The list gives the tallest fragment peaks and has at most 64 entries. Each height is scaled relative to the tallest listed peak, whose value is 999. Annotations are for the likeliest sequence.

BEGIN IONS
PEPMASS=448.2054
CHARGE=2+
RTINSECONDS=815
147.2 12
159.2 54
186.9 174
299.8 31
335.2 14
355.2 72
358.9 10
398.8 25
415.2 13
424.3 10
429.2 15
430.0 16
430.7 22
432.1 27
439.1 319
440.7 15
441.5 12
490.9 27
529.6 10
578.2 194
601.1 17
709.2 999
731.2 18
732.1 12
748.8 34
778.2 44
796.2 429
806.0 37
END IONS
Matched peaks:
578.2	y5
709.2	y6
355.2	y6(2+)
796.2	y7
398.8	y7(2+)
186.9	b2
432.1	y4-17
778.2	y7-18
159.2	a2
439.1	precursor-18(2+)
First choice: VSMENGMK
Reliability: 99%
Other contenders: none
PTMs: none
Formula: C35H62N10O13S2
Error: +2.6 ppm
Matched intensity: 88%
Bond coverage: 3 of 7
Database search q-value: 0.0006
Protein: Small ribosomal subunit protein uS11 (rpsK, A0A2T5IP70)
Neutral mass: 894.396 Da
Order taken from the database: E4-K8

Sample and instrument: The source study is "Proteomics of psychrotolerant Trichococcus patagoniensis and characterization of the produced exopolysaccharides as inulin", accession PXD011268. This sample is of Trichococcus patagoniensis origin. Cells lysed by French press; 40 µg protein run briefly on SDS gel, Coomassie stained, reduced and carbamidomethylated, cut into 4 slices, in-gel trypsin digestion; nanoLC–LTQ-Orbitrap XL MS/MS. Sample conditions: strain: DSM 18806T; material: cells; treatment: growth at 30 °C; extract: French press lysate, in-gel tryptic digest; fraction: gel slice d. The peptides result from digestion with trypsin. The fragments were produced by CID. Expect fragment mass errors of up to 0.5 m/z.